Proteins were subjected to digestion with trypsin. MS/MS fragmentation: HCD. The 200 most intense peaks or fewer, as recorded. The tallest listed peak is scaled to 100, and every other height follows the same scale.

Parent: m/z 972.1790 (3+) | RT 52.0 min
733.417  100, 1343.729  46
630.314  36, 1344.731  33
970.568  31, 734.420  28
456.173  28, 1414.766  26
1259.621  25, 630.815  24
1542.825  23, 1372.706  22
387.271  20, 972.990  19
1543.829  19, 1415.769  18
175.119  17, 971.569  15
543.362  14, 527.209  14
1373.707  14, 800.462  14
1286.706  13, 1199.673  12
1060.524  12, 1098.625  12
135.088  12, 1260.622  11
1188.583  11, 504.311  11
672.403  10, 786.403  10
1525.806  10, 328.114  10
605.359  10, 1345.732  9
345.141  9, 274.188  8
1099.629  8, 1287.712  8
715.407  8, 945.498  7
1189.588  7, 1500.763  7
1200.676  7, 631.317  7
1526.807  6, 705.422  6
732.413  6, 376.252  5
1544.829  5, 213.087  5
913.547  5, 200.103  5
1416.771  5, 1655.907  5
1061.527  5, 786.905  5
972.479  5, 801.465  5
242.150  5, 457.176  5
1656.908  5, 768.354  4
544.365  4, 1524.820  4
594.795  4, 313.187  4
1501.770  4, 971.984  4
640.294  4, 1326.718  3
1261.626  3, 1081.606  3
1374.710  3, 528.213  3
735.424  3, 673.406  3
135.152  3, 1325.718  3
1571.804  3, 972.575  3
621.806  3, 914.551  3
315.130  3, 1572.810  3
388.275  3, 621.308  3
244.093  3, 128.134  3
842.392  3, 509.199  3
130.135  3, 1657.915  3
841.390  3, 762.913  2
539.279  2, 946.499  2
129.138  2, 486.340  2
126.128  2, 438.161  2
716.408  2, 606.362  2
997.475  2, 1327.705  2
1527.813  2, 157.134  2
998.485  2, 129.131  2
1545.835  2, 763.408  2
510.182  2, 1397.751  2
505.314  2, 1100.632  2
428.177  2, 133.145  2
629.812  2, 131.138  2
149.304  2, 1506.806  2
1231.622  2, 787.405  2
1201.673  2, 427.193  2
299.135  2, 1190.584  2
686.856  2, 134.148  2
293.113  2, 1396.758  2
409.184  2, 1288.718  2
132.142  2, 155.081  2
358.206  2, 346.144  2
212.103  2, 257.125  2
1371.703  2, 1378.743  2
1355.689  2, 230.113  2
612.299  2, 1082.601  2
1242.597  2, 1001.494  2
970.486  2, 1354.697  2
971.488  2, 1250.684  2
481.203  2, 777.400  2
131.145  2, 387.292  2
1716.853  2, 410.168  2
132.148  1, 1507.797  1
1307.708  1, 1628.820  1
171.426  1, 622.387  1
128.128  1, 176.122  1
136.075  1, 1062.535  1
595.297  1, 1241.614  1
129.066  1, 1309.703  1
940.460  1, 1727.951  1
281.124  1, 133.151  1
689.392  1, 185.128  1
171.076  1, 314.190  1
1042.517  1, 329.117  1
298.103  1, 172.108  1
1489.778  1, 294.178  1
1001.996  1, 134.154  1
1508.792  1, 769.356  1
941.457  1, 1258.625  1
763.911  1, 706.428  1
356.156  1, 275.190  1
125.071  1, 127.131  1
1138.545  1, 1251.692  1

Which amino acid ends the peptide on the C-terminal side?
Arginine (R)

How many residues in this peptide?
Peptide length = 25 residues.

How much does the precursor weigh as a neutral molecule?
Applying (m/z − 1.00728) × 3 yields 2913.515 Da.

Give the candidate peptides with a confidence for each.
(tmtpro)-AQTQPDDQAIQAGSTQGLQEGVLVR - near certain, 99%

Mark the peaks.
126.128  reporter ion
127.131  reporter ion
128.128  reporter ion
128.134  reporter ion
129.066  int AG
129.131  reporter ion
129.138  reporter ion
130.135  reporter ion
131.138  reporter ion
131.145  reporter ion
132.142  reporter ion
132.148  reporter ion
133.145  reporter ion
133.151  reporter ion
134.148  reporter ion
134.154  reporter ion
135.152  reporter ion
157.134  int AI-CO
172.108  int QA-CO
175.119  y1
176.122  y1 iso1
185.128  int AI
200.103  int QA
212.103  int QT-H2O
213.087  int PD
230.113  int QT
242.150  int IQ
244.093  int DQ
257.125  int QAG
274.188  y2
275.190  y2 iso1
313.187  int QAI
314.190  int QAI iso1
315.130  int DQA
328.114  int PDD
329.117  int PDD iso1
376.252  b1
387.271  y3
388.275  y3 iso1
456.173  int QPDD
457.176  int QPDD iso1
486.340  y4
504.311  b2
505.314  b2 iso1
527.209  int PDDQA
528.213  int PDDQA iso1
543.362  y5
544.365  y5 iso1
605.359  b3
606.362  b3 iso1
640.294  int PDDQAI
672.403  y6
673.406  y6 iso1
705.422  a4
706.428  a4 iso1
715.407  b4-H2O
716.408  b4-H2O iso1
733.417  b4
734.420  b4 iso1
735.424  b4 iso2
762.913  y15-H2O²⁺
763.408  y15-H2O²⁺ iso1
763.911  y15-H2O²⁺ iso2
800.462  y7
801.465  y7 iso1
913.547  y8
914.551  y8 iso1
945.498  b6
946.499  b6 iso1
970.568  y9
971.569  y9 iso1
972.575  y9 iso2
1042.517  b7-H2O
1060.524  b7
1061.527  b7 iso1
1062.535  b7 iso2
1081.606  y10-NH3
1082.601  y10-NH3 iso1
1098.625  y10
1099.629  y10 iso1
1100.632  y10 iso2
1188.583  b8
1189.588  b8 iso1
1190.584  b8 iso2
1199.673  y11
1200.676  y11 iso1
1201.673  y11 iso2
1231.622  a9
1241.614  b9-H2O
1242.597  b9-NH3
1259.621  b9
1260.622  b9 iso1
1261.626  b9 iso2
1286.706  y12
1287.712  y12 iso1
1288.718  y12 iso2
1325.718  y13-H2O
1326.718  y13-H2O iso1
1343.729  y13
1344.731  y13 iso1
1345.732  y13 iso2
1354.697  b10-H2O
1355.689  b10-NH3
1372.706  b10
1373.707  b10 iso1
1374.710  b10 iso2
1396.758  y14-H2O
1397.751  y14-NH3
1414.766  y14
1415.769  y14 iso1
1416.771  y14 iso2
1500.763  b11
1501.770  b11 iso1
1524.820  y15-H2O
1525.806  y15-NH3
1526.807  y15-NH3 iso1
1527.813  y15-NH3 iso2
1542.825  y15
1543.829  y15 iso1
1544.829  y15 iso2
1545.835  y15 iso3
1571.804  b12
1572.810  b12 iso1
1628.820  b13
1655.907  y16
1656.908  y16 iso1
1657.915  y16 iso2

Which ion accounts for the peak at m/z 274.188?
The annotation at m/z 274.188 is y2, which stands for the last 2 residues (VR), charge 1+.

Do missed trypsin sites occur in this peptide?
None present.

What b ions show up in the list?
b1, b2, b3, b4, b6, b7, b8, b9, b10, b11, b12 and b13.

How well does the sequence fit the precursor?
Taking 972.1778 as the calculated m/z, the error equals +1.2 ppm.